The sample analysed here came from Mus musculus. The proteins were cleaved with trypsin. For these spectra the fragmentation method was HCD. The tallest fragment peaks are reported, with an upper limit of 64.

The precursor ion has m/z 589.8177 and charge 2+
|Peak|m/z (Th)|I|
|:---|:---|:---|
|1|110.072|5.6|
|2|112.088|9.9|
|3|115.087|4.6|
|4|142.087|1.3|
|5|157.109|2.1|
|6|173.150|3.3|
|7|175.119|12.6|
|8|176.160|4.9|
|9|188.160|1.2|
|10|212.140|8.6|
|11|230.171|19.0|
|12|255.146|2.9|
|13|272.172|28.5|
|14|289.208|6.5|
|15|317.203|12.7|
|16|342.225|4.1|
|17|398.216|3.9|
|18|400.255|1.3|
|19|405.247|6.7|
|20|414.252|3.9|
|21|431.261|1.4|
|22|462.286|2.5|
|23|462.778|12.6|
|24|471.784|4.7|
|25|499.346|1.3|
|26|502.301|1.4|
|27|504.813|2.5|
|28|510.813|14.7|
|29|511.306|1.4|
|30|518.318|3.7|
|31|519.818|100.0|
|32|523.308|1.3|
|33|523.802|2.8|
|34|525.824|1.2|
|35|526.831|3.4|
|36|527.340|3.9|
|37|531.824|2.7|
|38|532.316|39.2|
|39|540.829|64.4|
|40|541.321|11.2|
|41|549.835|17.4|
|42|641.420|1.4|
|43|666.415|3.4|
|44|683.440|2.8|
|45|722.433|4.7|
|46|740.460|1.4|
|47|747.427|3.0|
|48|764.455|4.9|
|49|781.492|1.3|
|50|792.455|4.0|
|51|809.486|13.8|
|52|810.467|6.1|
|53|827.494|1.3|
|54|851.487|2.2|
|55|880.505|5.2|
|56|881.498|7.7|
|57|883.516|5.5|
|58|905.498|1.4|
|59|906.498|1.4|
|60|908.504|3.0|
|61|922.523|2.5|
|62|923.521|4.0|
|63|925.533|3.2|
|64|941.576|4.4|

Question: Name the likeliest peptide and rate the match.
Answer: [TMT6plex]-SPIRGS[Phospho]PR - confident, 99%

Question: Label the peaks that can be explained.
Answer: 175.12 (y1), 272.17 (y2), 317.20 (b1), 414.25 (b2), 527.34 (b3), 683.44 (b4), 342.23 (b4²⁺), 740.46 (b5), 157.11 (y1-H2O), 255.15 (y2-NH3), 398.22 (y4-H3PO4), 764.46 (y7-H3PO4), 666.42 (b4-NH3), 809.49 (b6-H3PO4), 405.25 (b6-H3PO4²⁺), 289.21 (a1), 499.35 (a3), 540.83 (precursor-H3PO4²⁺), 112.09 (immonium R-NH3), 230.17 (cleaved tag)